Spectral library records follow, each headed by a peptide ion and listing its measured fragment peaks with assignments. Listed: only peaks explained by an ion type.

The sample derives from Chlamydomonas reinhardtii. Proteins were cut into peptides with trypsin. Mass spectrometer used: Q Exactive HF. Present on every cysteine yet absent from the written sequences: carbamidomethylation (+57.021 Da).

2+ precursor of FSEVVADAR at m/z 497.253
[102.055, 2] "Imm-E", [120.081, 20] "Imm-F", [158.092, 2] "y1-NH3", [175.119, 10] "y1",
[207.113, 12] "a2", [217.100, 9] "b2-H2O", [235.108, 6] "b2", [246.156, 54] "y2",
[316.150, 5] "int. SEV", [344.157, 3] "y3-NH3", [346.139, 21] "b3-H2O", [364.150, 6] "b3",
[415.190, 5] "y4-NH3", [432.219, 25] "y4", [531.288, 68] "y5", [630.357, 63] "y6",
[759.397, 80] "y7", [828.421, 11] "y8-H2O", [846.429, 100] "y8"
Confidence: 99%

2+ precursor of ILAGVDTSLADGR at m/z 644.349
[175.119, 4] "y1", [199.180, 7] "a2", [228.135, 2] "int. AGV", [232.141, 6] "y2",
[242.149, 3] "int. LAG", [719.367, 18] "y7", [834.393, 47] "y8", [990.484, 27] "y10",
[1061.518, 100] "y11"
Confidence: 99%

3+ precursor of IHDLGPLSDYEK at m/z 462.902
[129.102, 11] "y1-H2O", [130.087, 4] "y1-NH3", [136.076, 12] "Imm-Y", [147.113, 9] "y1",
[251.150, 5] "b2", [258.146, 6] "y2-H2O", [276.155, 5] "y2", [423.197, 15] "int. HDLG",
[439.220, 18] "y3", [508.285, 12] "a5", [536.283, 100] "b5", [554.247, 10] "y4",
[641.277, 70] "y5", [754.367, 26] "y6"
Confidence: 98%